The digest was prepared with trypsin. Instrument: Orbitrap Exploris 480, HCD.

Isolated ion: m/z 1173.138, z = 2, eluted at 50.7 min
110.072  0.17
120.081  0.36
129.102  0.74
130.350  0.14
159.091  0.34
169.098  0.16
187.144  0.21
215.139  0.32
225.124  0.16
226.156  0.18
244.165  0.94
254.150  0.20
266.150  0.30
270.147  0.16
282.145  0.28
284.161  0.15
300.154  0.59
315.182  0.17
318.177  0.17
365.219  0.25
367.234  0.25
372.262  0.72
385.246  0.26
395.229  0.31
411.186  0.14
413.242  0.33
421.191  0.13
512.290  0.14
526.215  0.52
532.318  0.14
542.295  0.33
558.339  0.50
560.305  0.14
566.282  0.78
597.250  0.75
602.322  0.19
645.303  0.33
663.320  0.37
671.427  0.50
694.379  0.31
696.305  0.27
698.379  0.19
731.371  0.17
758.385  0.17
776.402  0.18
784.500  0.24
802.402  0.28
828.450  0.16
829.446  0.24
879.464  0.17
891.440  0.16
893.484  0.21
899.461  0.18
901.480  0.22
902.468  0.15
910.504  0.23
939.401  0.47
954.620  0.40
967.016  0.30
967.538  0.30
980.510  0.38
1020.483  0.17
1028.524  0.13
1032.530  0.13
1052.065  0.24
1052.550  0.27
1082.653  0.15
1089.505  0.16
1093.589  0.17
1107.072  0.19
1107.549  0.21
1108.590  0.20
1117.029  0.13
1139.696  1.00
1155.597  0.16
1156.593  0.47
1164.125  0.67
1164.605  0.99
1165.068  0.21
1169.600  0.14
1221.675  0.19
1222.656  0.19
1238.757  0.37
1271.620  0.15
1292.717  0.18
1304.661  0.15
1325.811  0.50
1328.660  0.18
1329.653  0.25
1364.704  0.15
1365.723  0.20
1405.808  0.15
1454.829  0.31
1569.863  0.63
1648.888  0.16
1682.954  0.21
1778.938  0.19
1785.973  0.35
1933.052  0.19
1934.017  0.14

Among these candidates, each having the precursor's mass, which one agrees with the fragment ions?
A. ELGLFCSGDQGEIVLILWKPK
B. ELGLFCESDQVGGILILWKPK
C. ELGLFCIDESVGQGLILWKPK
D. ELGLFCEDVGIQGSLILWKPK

C, namely ELGLFCIDESVGQGLILWKPK. b and y ions that find a matching peak: 16 for A, 16 for B, 26 for C and 16 for D.

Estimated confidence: confident
Fragment assignments: y10 = 1139.696, precursor-NH3^2 = 1164.605, y2 = 244.165, y1-H2O = 129.102, y3 = 372.262, precursor-H2O^2 = 1164.125, y14 = 1569.863, b3 = 300.154, y12 = 1325.811, y5 = 671.427, y4 = 558.339, y8 = 954.620, y11 = 1238.757, b6 = 663.320, imm. F = 120.081, y16 = 1785.973, imm. W = 159.091, b6-H2O = 645.303, b5-H2O = 542.295, b4 = 413.242, a2 = 215.139, b4-H2O = 395.229, y13 = 1454.829, y17^2 = 967.016, b3-H2O = 282.145, a4 = 385.246, y19^2 = 1052.065, y6 = 784.500, y16^2 = 893.484, y15 = 1682.954, y20^2 = 1108.590, y17 = 1933.052, y2-H2O = 226.156, b7 = 776.402, b7-H2O = 758.385, b9 = 1020.483, int(WK) = 315.182, b2-H2O = 225.124, b10-H2O = 1089.505, b8 = 891.440, y9 = 1082.653, b5 = 560.305, int(GLFC) = 421.191
Another precursor seems to contribute: TLVESGQIAEGMSPPAVFLAWGDPSAVAEGNLNGK/3 at m/z 1171.58, with y3 = 318.177, y7 = 731.371, y8 = 802.402, b8 = 828.450, y9 = 901.480, b10 = 1028.524, y12 = 1156.593, y13 = 1271.620